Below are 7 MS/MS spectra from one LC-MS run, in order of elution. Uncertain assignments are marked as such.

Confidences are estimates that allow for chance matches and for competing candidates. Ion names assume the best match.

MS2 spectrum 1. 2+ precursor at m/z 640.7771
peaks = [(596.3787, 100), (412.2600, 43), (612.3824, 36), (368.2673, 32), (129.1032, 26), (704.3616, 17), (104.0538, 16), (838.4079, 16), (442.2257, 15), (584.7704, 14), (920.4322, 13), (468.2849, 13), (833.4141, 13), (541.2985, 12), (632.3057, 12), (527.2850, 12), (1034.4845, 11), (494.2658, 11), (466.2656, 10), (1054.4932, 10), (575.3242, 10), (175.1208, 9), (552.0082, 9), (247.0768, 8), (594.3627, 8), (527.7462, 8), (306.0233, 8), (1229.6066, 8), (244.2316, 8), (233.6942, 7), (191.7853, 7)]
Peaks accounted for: 104.0538: Imm-M | 129.1032: y1-H2O | 247.0768: b2 | 575.3242: y6 | 704.3616: y7 | 833.4141: y8 | 920.4322: y9 | 1034.4845: y10
Putative peptide: MDNSEEATAQGK (confidence 0.90)
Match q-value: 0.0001
From protein: CAAX amino terminal protease protein (DEACI_1728, A0A8S0XZV8)
Protein's organism: Acididesulfobacillus acetoxydans
Residues whose order the peaks leave open: M1-D2, A7-K12

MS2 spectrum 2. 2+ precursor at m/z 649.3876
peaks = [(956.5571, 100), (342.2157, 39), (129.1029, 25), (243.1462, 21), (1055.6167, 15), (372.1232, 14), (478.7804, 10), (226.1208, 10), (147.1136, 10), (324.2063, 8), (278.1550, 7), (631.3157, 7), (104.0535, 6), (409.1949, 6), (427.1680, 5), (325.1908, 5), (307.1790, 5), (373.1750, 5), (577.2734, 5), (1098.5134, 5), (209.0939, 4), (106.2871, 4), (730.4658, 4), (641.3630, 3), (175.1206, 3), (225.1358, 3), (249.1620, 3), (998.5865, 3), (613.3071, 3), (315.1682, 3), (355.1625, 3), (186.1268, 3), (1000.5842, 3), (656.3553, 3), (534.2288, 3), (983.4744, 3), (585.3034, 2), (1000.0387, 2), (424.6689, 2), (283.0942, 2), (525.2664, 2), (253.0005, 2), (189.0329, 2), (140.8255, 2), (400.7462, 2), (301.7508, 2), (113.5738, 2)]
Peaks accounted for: 175.1206: y1 | 225.1358: b2-H2O | 226.1208: b2-NH3 | 243.1462: b2 | 315.1682: LSN internal | 324.2063: b3-H2O | 325.1908: b3-NH3 | 342.2157: b3 | 478.7804: y8++ | 730.4658: y6 | 956.5571: y8 | 1055.6167: y9
Putative peptide: NKVPEILSNKR (confidence 0.90)
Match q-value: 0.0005
From protein: ATP-dependent Clp protease ATP-binding subunit signature (DEACI_0692, A0A8S0VVS2)
Protein's organism: Acididesulfobacillus acetoxydans
Residues whose order the peaks leave open: N1-K2, P4-E5, I6-K10

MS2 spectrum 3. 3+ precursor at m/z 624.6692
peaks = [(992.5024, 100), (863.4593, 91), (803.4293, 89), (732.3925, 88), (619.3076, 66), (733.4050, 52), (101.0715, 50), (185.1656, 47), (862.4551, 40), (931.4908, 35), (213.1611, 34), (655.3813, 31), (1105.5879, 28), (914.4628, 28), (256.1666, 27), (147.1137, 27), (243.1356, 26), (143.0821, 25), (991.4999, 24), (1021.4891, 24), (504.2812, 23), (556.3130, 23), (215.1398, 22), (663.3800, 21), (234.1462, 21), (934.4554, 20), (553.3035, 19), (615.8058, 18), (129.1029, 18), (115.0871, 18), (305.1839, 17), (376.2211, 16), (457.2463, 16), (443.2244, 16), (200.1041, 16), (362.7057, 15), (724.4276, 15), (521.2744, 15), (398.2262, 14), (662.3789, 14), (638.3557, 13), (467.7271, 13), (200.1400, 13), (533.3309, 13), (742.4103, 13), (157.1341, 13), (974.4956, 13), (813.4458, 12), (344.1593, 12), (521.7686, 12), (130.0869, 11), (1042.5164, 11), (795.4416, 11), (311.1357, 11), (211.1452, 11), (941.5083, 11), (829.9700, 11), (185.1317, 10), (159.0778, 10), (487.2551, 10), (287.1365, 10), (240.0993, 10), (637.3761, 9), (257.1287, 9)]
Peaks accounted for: 101.0715: Imm-Q | 129.1029: y1-H2O | 130.0869: y1-NH3 | 147.1137: y1 | 159.0778: SA internal | 185.1656: a2 | 200.1041: AQ internal | 213.1611: b2 | 215.1398: LT internal | 234.1462: y2 | 287.1365: SAQ internal | 305.1839: y3 | 344.1593: TQN internal | 376.2211: y4 | 443.2244: TQNV internal | 457.2463: y9-H2O++ | 487.2551: y5-NH3 | 504.2812: y5 | 521.2744: y10-H2O++ | 521.7686: y10-NH3++ | 556.3130: b5 | 619.3076: y6 | 637.3761: b6-H2O | 638.3557: b6-NH3 | 655.3813: b6 | 732.3925: y7 | 742.4103: b7 | 795.4416: b8-H2O | 803.4293: y8 | 813.4458: b8 | 914.4628: y9-NH3 | 931.4908: y9 | 941.5083: b9 | 1042.5164: y10-NH3
Putative peptide: VLTQNVSAQQALDQAASK (confidence 0.99)
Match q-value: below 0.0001
From protein: Bacterial extracellular solute-binding protein (DEACI_4041, A0A8S0W5J7)
Protein's organism: Acididesulfobacillus acetoxydans
Residues whose order the peaks leave open: V1-L2, T3-N5
Probably co-isolated: AALEEAESSLVK (2+), giving 143.0821: b2 | 256.1666: b3 | 533.3309: y5 | 662.3789: y6 | 862.4551: y8 | 991.4999: y9

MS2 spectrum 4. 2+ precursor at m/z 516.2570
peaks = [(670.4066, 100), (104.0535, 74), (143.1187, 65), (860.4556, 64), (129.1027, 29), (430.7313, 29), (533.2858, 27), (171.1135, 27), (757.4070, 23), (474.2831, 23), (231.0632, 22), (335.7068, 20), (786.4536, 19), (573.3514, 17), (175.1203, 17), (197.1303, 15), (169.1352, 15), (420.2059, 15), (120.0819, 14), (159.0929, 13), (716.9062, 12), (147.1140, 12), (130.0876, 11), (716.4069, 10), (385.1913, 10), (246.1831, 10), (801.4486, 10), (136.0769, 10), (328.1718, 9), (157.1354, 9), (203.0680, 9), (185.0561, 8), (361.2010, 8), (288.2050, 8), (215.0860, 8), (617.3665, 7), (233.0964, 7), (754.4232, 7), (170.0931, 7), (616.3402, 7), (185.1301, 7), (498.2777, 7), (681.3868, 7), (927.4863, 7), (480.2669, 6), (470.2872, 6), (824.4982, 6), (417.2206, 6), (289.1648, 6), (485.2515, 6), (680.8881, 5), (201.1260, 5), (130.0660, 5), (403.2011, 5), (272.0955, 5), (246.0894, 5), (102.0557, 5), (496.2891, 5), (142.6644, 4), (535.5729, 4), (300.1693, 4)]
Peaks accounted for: 104.0535: Imm-M | 159.0929: Imm-W | 175.1203: y1 | 203.0680: a2 | 231.0632: b2 | 328.1718: MPV internal | 335.7068: y5++ | 361.2010: y2 | 474.2831: y3 | 573.3514: y4 | 670.4066: y5 | 801.4486: y6
Putative peptide: DDMPVIWR (confidence 0.99)
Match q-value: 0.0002
Residues whose order the peaks leave open: none

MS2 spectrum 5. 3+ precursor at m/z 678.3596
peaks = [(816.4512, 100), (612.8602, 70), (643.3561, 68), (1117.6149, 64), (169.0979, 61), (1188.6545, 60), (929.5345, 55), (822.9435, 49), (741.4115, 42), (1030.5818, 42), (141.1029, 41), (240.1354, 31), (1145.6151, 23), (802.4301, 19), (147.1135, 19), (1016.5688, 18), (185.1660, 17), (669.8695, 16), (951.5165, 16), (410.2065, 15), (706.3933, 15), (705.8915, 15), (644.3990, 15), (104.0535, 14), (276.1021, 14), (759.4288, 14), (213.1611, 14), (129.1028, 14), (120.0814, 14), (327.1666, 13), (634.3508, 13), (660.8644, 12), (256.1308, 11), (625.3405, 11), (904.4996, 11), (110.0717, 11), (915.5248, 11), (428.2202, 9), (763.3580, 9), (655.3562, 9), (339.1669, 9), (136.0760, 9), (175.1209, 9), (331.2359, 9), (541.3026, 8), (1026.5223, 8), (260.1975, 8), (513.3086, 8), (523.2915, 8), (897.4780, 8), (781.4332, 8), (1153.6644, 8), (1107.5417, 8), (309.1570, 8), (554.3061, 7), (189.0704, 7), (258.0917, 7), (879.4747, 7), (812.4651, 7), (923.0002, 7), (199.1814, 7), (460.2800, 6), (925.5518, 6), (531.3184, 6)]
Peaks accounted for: 104.0535: Imm-M | 136.0760: Imm-Y | 175.1209: y1 | 189.0704: b2 | 258.0917: b3-H2O | 276.1021: b3 | 612.8602: y10++ | 705.8915: y12++ | 706.3933: y12++ M+1 | 741.4115: y13++ | 822.9435: y14++ | 879.4747: y15++ | 923.0002: y16++ | 951.5165: y17++
Putative peptide: MGSLYAADPLELNRDLVR (confidence 0.90)
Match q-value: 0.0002
From protein: Cyclic pyranopterin phosphate synthase (DEACI_0403, A0A8S0XAG3)
Protein's organism: Acididesulfobacillus acetoxydans
Residues whose order the peaks leave open: A7-D8, P9-V17
Probably co-isolated: APASTIGDLAEALK (2+), giving 147.1135: y1 | 169.0979: b2 | 240.1354: b3 | 260.1975: y2 | 327.1666: b4 | 331.2359: y3 | 460.2800: y4 | 531.3184: y5 | 541.3026: b6 | 644.3990: y6 | 759.4288: y7 | 816.4512: y8 | 897.4780: b10 | 929.5345: y9 | 1026.5223: b11 | 1030.5818: y10 | 1117.6149: y11 | 1188.6545: y12

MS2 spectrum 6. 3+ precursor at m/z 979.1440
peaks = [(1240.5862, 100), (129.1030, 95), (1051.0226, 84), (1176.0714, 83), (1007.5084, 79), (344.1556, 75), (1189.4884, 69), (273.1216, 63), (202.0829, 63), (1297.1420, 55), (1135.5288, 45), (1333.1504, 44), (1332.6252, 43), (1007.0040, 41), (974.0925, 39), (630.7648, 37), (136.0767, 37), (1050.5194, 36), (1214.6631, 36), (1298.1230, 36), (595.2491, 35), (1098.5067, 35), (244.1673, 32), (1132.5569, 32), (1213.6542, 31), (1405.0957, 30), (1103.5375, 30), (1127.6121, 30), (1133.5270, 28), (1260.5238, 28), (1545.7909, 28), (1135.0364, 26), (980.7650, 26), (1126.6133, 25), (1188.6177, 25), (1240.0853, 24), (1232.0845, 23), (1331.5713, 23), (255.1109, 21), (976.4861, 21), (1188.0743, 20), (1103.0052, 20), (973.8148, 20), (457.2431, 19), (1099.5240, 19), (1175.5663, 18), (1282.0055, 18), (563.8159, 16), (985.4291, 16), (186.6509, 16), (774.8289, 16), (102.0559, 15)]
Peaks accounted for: 102.0559: Imm-E | 129.1030: y1-H2O | 136.0767: Imm-Y | 202.0829: b2 | 255.1109: b3-H2O | 273.1216: b3 | 344.1556: b4 | 457.2431: b5 | 563.8159: y10++ | 1007.0040: y18++ | 1007.5084: y18++ M+1 | 1050.5194: y19++ | 1051.0226: y19++ M+1 | 1126.6133: y10 | 1127.6121: y10 M+1 | 1175.5663: y21++ | 1213.6542: y11 | 1214.6631: y11 M+1 | 1240.0853: y22++
Putative peptide: NSAALESYSPEELAEMSPQDAERLGIK (confidence 0.90)
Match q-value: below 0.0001
From protein: Formate dehydrogenase (DEACI_0613, A0A8S0WMR2)
Protein's organism: Acididesulfobacillus acetoxydans
Residues whose order the peaks leave open: N1-S2, S7-Y8, P10-M16, P18-K27

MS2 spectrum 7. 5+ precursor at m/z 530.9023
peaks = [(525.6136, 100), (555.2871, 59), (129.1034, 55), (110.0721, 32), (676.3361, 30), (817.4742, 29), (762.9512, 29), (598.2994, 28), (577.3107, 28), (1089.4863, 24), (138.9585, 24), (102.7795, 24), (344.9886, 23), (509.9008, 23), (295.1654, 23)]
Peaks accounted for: 110.0721: Imm-H | 129.1034: y1-H2O | 577.3107: y5
Putative peptide: STVHKDVTERLPLINEKLAMEVK (confidence 0.60)

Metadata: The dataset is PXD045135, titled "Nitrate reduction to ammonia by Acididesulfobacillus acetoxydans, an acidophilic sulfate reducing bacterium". Source species: Acididesulfobacillus acetoxydans. Recorded for this sample: strain: DSM 29876; material: cells; medium: anoxic basal medium with glycerol and yeast extract; time: mid-exponential phase; treatment: nitrate as electron acceptor (20 mM nitrate). The peptides result from digestion with trypsin. Precursors were fragmented using HCD; instrument: Orbitrap Exploris 480.